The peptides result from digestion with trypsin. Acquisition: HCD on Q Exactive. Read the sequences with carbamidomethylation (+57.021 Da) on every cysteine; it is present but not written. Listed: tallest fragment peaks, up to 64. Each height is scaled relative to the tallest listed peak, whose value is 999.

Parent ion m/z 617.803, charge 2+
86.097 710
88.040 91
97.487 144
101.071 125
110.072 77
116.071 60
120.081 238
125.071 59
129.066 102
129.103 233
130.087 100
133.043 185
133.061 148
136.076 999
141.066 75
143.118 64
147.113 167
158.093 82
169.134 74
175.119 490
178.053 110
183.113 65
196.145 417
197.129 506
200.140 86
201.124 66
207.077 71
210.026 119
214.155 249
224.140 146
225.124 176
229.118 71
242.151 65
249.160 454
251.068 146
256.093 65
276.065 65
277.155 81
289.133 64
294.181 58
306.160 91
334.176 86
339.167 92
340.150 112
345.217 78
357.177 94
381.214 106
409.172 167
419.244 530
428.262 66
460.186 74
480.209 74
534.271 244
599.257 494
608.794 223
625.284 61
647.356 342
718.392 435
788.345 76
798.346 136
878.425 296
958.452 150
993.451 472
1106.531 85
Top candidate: QLDCALDLMR - 98%
Modified residues: only the fixed ones; Chemical formula: C50H87N15O17S2; Bond coverage: 9 of 9; Observed mass: 1233.591 Da
Peak identities: immonium L/I (86.097), immonium D (88.040), a1 (101.071), immonium C(cam) (133.043), y1-NH3 (158.093), y1 (175.119), int. LD-CO (201.124), a2 (214.155), b2-H2O (224.140), b2-NH3 (225.124), int. LD (229.118), b2 (242.151), int. DC (276.065), y2-NH3 (289.133), y2 (306.160), b3-H2O (339.167), b3-NH3 (340.150), b3 (357.177), y3 (419.244), int. LDCA (460.186), y4 (534.271), precursor-H2O^2 (608.794), y5 (647.356), y6 (718.392), b7-H2O (798.346), y7 (878.425), y8 (993.451), y9 (1106.531)